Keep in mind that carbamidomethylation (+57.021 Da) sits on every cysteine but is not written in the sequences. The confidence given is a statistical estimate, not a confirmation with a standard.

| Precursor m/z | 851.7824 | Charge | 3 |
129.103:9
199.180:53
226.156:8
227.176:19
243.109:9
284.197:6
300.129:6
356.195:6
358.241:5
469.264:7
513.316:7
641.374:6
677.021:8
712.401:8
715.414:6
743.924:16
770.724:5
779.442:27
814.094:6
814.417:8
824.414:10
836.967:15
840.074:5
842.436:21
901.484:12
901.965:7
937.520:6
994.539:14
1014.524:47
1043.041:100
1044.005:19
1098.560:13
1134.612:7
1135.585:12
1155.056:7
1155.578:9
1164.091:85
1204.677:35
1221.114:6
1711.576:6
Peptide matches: {"LLGGQGPEEDAGPKPLGPQAQAVAPR": 0.99}
Molecular formula: C111H181N33O36
Theoretical neutral mass: 2552.3347 Da
Backbone bonds with an ion: 16 of 25
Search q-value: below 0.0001
Protein: A-type potassium channel modulatory protein DPP6 (Dpp6, E9PWX1)
Location: 27-52
Precursor neutral mass: 2552.325 Da
Stretches of unproven order: G4-Q5, P7-E8, P13-K14, P15-L16, P18-Q19, A22-R26
Peak assignments: {"513.32": "y5", "641.37": "y6", "712.40": "y7", "937.52": "y9", "469.26": "y9²⁺", "994.54": "y10", "1204.68": "y12", "715.41": "y14²⁺", "743.92": "y15²⁺", "779.44": "y16²⁺", "836.97": "y17²⁺", "901.48": "y18²⁺", "1014.52": "y20²⁺", "1043.04": "y21²⁺", "1135.59": "y23²⁺", "1164.09": "y24²⁺", "814.09": "y25³⁺", "227.18": "b2", "284.20": "b3", "1098.56": "y22-NH3²⁺", "1155.58": "y24-NH3²⁺", "199.18": "a2", "226.16": "internal PK", "243.11": "internal GGQ", "300.13": "internal GGQG", "356.20": "internal LGGQ"}

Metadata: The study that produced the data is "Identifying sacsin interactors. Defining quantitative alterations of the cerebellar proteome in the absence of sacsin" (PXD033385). Species in the dataset: Homo sapiens and Mus musculus. The peptides result from digestion with trypsin. Fragmented using HCD.